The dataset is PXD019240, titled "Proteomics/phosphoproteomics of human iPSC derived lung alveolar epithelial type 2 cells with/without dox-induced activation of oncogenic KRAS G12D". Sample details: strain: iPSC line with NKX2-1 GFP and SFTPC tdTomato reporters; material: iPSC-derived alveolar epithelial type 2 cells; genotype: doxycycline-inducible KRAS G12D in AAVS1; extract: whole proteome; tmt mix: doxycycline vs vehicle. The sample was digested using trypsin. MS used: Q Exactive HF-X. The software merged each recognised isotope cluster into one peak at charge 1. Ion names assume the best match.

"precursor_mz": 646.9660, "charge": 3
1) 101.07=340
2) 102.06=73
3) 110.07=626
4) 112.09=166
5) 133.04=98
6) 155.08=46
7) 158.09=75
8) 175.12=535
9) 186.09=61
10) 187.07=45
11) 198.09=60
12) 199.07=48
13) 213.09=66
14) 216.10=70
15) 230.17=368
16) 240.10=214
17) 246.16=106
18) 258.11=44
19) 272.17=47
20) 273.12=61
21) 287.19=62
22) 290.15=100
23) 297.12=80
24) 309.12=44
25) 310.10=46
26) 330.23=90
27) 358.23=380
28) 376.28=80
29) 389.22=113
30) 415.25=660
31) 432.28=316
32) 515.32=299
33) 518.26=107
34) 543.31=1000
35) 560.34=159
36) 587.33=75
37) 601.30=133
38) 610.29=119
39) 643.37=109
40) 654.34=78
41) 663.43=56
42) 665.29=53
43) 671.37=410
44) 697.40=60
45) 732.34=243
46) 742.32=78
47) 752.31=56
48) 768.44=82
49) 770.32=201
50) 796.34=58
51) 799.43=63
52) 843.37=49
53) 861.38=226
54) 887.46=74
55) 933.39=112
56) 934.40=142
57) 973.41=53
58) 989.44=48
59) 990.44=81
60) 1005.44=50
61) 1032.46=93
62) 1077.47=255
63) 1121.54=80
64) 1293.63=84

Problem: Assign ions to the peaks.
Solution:
| m/z | ion |
|---|---|
| 175.12 | y1 |
| 290.15 | y2 |
| 389.22 | y3 |
| 518.26 | y4 |
| 665.29 | y5 |
| 796.34 | y6 |
| 287.19 | b1 |
| 358.23 | b2 |
| 415.25 | b3 |
| 543.31 | b4 |
| 671.37 | b5 |
| 799.43 | b6 |
| 158.09 | y1-NH3 |
| 273.12 | y2-NH3 |
| 601.30 | y5-CH4SO |
| 732.34 | y6-CH4SO |
| 861.38 | y7-CH4SO |
| 989.44 | y8-CH4SO |
| 654.34 | b5-NH3 |
| 330.23 | a2 |
| 515.32 | a4 |
| 643.37 | a5 |
| 101.07 | imm(Q) |
| 102.06 | imm(E) |
| 112.09 | imm(R-NH3) |
| 230.17 | tag ion |

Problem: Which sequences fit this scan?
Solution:
1) [TMT6plex]-GAGQQQSQEMM[Oxidation]EVDR: fairly high, 90%
2) [TMT6plex]-GAGQQQSQEM[Oxidation]MEVDR: very low, 10%
These differ only in where the modification sits.

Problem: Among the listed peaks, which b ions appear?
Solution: b1, b2, b3, b4, b5 and b6.